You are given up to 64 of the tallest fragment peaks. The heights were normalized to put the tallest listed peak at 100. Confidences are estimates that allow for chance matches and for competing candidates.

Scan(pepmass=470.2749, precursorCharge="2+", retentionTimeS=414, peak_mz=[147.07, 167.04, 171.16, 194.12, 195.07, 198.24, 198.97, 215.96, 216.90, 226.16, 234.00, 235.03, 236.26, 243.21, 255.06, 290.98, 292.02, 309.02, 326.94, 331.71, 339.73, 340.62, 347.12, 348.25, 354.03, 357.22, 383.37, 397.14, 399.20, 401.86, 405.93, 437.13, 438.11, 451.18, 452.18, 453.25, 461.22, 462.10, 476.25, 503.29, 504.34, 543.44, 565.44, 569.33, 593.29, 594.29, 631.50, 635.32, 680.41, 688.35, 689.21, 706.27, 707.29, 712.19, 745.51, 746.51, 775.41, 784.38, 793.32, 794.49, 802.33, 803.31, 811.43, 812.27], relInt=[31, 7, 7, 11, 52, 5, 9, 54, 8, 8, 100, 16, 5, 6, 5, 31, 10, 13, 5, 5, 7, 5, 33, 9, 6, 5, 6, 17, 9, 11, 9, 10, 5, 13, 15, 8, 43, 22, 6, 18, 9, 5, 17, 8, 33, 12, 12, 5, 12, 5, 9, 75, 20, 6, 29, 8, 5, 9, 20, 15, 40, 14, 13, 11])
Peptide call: HGNKGVISK
P(correct): 0.99
Mods: none; Formula: C40H70N14O12; Calculated mass: 938.5298 Da; Bond coverage: 7 of 8; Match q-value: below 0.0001; Source protein: DNA-directed RNA polymerase subunit beta (rpoB, P0A8V4); Location: 1070-1078; Order not shown by the fragments: G5-V6
Identified fragments: 147.07 y1; 167.04 a2; 195.07 b2; 234.00 y2; 290.98 b3-H2O; 309.02 b3; 347.12 y3; 401.86 y8(2+); 437.13 b4; 461.22 prec-H2O(2+); 476.25 b5-H2O; 503.29 y5; 593.29 b6; 594.29 b6 13C; 631.50 y6; 688.35 b7-H2O; 689.21 b7-NH3; 706.27 b7; 707.29 b7 13C; 745.51 y7; 746.51 y7 13C; 775.41 b8-H2O; 784.38 y8-H2O; 793.32 b8; 802.33 y8; 803.31 y8 13C

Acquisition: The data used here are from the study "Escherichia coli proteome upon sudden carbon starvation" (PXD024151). The analysed material came from Escherichia coli. Sample conditions: material: cells. Digested with trypsin. Fragmentation was carried out by CID, with LTQ Orbitrap Elite as the instrument. Fragment m/z values are accurate only to about 0.5.